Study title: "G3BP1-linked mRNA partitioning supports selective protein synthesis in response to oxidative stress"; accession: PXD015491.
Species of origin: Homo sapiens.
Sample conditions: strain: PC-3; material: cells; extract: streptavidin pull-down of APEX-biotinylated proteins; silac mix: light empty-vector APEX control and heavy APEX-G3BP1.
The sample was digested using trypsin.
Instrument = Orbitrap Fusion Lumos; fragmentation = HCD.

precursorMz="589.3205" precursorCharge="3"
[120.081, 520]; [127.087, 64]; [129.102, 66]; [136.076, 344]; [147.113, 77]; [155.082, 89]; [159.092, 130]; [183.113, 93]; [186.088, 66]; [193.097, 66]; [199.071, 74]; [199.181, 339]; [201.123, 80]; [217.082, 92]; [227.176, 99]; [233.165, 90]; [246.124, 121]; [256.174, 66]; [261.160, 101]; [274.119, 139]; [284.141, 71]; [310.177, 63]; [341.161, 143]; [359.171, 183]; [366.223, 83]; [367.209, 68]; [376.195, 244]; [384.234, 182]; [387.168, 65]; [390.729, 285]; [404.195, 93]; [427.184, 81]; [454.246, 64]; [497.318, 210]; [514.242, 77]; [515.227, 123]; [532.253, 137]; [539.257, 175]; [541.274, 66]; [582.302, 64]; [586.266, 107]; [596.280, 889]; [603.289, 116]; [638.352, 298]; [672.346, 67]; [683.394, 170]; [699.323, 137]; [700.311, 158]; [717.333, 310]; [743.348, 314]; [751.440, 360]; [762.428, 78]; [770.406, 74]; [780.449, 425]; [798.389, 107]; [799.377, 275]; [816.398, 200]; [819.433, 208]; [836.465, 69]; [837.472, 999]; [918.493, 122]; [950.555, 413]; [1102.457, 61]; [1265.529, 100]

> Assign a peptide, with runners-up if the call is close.
QFGAQANVIGPWIQTK(+8.01)
Est. probability: 99%

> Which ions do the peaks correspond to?
F immonium: 120.081
int(GP-CO): 127.087
int(GP): 155.082
W immonium: 159.092
int(AN): 186.088
y2: 256.174
int(PW): 284.141
int(GPW): 341.161
y3-H2O: 366.223
y3-NH3: 367.209
y3: 384.234
b4-NH3: 387.168
y6++: 390.729
b4: 404.195
int(IGPW): 454.246
y4: 497.318
b5-H2O: 514.242
b5-NH3: 515.227
b5: 532.253
b6-NH3: 586.266
b6: 603.289
y5: 683.394
b7-H2O: 699.323
b7-NH3: 700.311
b7: 717.333
y6: 780.449
b8-H2O: 798.389
b8-NH3: 799.377
b8: 816.398
y7: 837.472
y8: 950.555

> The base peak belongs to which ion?
m/z 837.472, ion y7, the last 7 residues (GPWIQTK), charge 1+.

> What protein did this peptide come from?
Alpha-actinin-1 (ACTN1, P12814), residues 634 to 649.